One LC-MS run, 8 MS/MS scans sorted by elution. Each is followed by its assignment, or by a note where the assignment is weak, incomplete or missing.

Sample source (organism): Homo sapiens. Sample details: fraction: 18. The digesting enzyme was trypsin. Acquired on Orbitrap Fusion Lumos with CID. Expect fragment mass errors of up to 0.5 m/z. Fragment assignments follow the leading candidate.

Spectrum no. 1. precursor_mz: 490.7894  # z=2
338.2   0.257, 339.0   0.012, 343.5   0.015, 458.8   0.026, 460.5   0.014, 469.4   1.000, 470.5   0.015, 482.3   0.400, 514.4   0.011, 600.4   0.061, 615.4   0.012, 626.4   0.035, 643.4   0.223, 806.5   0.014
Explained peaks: y2 +YR (338.2); b5 (643.4); b6 +Y (806.5); b5-NH3 (626.4)
ID: [+229.1629]-LAGATYR - possible, 50%

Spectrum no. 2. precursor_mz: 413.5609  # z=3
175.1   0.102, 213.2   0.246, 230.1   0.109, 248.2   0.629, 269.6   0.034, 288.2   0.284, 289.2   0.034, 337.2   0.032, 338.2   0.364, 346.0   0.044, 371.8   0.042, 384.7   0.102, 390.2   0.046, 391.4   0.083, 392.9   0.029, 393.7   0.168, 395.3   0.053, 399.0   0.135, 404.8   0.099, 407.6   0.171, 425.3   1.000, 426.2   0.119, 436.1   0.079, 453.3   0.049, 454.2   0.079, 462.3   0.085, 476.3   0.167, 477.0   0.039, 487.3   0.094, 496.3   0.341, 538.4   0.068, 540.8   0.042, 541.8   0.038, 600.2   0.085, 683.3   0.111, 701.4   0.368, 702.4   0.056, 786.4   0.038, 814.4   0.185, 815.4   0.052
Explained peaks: none
ID: unknown

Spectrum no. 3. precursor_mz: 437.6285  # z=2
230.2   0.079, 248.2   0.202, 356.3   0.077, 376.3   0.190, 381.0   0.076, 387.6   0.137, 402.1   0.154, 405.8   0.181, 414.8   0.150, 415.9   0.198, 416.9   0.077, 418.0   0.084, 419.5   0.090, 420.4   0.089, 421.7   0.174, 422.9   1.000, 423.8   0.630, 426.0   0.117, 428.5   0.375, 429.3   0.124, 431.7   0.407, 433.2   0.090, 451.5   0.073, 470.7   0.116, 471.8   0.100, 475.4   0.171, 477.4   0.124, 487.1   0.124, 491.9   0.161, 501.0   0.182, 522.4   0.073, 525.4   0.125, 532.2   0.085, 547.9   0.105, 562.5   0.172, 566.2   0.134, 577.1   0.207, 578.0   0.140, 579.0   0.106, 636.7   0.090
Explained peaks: none
ID: unassigned

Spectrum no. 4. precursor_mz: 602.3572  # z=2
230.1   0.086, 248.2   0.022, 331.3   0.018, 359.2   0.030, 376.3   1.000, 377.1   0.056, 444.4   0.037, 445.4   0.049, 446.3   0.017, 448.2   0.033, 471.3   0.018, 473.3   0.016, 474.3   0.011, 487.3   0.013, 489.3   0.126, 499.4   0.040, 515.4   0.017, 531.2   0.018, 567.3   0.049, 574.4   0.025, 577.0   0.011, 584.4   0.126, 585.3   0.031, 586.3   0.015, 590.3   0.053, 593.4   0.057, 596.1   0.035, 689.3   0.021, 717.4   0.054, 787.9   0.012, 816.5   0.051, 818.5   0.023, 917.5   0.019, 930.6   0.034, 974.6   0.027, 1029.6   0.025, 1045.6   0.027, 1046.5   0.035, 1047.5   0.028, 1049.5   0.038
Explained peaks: y7 (818.5); b5 (717.4); b6 +V (816.5); b7 +N (930.6); b8 +V (1029.6); b3-H2O (499.4); a3 (489.3); a5 (689.3); precursor-H2O 2+ (593.4)
ID: [+229.1629]-GVMSLVNVR - probable, 90%
Molecular formula: C49[13C]4H95N14[15N]O14S
Calculated monoisotopic mass: 1202.7008 Da
Intensity explained: 18%

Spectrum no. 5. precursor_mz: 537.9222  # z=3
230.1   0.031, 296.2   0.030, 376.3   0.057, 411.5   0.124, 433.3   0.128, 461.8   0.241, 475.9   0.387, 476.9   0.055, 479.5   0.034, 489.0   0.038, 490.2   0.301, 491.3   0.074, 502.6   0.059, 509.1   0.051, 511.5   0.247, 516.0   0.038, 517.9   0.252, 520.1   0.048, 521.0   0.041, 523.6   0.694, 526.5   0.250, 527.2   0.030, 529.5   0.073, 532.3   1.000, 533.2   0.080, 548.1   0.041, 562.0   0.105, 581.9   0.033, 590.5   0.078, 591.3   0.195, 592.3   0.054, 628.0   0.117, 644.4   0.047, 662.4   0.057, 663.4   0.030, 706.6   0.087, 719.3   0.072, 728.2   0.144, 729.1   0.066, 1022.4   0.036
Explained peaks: none
ID: no reliable match

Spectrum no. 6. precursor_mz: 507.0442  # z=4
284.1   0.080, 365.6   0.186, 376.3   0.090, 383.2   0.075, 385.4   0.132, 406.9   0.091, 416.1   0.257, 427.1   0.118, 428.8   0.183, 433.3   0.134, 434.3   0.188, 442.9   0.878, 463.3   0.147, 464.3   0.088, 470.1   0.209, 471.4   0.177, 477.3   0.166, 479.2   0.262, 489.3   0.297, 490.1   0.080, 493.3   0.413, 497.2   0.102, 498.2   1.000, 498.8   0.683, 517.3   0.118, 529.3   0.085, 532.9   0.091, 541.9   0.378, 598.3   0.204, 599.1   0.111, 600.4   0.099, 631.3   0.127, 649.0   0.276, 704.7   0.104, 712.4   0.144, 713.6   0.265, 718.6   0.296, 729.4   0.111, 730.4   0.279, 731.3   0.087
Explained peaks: y1 +K[+229.1629] (376.3); y2 +T (477.3); y7 2+ (541.9); y8 2+ +L (598.3); y9 2+ +T (649.0); y10 2+ +E (713.6); b2 +[+229.1629]-QI (471.4); b3 +E (600.4); b4 +E (729.4); b10 2+ (718.6); b4-NH3 (712.4); b7-H2O 2+ (498.8)
ID: [+229.1629]-QIEETLAHFHLTK[+229.1629] - likely, 65%

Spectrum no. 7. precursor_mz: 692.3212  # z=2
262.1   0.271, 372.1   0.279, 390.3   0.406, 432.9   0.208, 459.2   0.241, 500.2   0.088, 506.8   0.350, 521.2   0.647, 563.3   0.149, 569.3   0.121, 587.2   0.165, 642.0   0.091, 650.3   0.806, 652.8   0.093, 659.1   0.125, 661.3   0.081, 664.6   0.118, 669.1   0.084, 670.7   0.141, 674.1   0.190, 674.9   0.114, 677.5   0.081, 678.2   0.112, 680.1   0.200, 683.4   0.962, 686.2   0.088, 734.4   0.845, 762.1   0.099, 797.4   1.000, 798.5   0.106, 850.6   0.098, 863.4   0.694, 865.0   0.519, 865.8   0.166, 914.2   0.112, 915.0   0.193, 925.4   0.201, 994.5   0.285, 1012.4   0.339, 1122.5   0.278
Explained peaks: none
ID: no confident match

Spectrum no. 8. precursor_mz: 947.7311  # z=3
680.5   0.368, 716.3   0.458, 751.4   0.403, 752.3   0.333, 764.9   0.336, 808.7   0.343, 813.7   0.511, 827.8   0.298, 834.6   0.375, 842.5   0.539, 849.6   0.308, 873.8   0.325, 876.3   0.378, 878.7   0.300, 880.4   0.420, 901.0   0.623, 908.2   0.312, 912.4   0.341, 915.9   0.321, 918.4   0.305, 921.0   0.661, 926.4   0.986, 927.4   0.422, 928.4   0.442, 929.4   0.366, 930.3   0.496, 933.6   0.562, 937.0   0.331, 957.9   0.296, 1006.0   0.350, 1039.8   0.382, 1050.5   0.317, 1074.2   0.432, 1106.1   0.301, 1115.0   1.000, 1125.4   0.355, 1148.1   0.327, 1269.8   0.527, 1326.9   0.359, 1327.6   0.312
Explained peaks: none
ID: unassigned